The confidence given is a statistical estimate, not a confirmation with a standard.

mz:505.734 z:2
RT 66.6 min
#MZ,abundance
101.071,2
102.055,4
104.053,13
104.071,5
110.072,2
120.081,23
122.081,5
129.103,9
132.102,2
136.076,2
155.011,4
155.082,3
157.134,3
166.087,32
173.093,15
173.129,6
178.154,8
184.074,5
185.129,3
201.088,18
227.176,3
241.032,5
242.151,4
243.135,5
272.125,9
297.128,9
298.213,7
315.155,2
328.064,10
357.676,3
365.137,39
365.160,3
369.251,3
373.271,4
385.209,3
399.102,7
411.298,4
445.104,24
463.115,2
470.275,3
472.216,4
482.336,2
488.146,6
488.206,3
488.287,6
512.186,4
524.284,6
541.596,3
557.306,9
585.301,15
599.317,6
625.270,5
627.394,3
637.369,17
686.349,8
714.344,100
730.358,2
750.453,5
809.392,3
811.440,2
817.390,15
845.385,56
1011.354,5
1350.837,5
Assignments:
714.344: b6
845.385: b7
166.087: y1
120.081: F immonium
585.301: b5
817.390: a7
104.053: M immonium
297.128: y2
557.306: a5
686.349: a6
243.135: int IE
102.055: E immonium
472.216: b4
157.134: int AI-CO
470.275: int ERAI
185.129: int AI
357.676: b6++
Possible peptides:
#1 DERAIEMF [very strong]
PTMs: none
Chemical formula: C43H67N11O15S
Matched intensity: 50%
Bond coverage: 4 of 7
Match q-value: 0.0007
Species: Homo sapiens
Observed mass: 1009.453 Da

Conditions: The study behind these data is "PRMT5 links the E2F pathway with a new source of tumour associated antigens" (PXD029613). Sample species: Homo sapiens. The sample: strain: HCT116; material: colon cancer cells. These peptides were analyzed without prior protease digestion. Data were collected on Orbitrap Fusion Lumos.